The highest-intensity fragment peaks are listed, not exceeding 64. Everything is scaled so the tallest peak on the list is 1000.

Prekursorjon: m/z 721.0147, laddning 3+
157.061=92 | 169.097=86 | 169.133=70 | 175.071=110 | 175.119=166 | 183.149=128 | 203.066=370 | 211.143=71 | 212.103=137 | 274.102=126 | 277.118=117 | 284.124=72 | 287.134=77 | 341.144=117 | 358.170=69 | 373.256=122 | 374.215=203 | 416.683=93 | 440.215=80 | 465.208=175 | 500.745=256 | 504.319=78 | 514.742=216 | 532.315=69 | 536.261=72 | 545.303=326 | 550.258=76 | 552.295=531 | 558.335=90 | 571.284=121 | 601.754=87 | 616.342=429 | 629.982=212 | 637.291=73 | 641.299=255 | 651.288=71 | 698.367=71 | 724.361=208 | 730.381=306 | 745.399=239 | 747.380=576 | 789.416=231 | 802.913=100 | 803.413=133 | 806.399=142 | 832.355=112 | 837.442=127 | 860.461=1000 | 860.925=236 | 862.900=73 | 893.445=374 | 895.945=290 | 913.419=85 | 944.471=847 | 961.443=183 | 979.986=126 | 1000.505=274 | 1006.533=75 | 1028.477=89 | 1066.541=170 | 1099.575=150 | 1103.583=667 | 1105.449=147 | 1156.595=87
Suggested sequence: SDAPADDYRNPVLMAGDVVR, probability 0.99
Modified residues: none
Calculated monoisotopic mass: 2160.0270 Da
Mass error: -2.2 ppm
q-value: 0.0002
Measured neutral mass: 2160.022 Da
Stretches of unproven order: S1-D2, A5-D6, Y8-N10, G16-D17
Annotation: 175.119: y1+; 373.256: y3+; 545.303: y5+; 616.342: y6+; 747.380: y7+; 860.461: y8+; 745.399: y13++; 802.913: y14++; 895.945: y16++; 944.471: y17++; 629.982: y17+++; 979.986: y18++; 203.066: b2+; 274.102: b3+; 1105.449: b10+; 601.754: b11++; 651.288: b12++; 175.071: a2+; 169.097: AP internal; 212.103: NP internal; 284.124: DAP internal; 803.413: y14++ iso1
Further peaks fit a co-eluting peptide: EPIPLYGDGLNVR (2+, m/z 721.88): 558.335: y5+; 730.381: y7+; 893.445: y8+; 1006.533: y9+; 1103.583: y10+

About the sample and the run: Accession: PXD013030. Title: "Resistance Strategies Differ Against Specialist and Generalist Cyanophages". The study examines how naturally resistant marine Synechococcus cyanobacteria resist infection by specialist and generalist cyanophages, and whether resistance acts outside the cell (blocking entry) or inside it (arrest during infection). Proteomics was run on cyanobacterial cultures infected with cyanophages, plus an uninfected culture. Sample details: organism: Synechococcus; treatment: uninfected. Proteolysis was carried out with trypsin. Instrument = Q Exactive; fragmentation = HCD.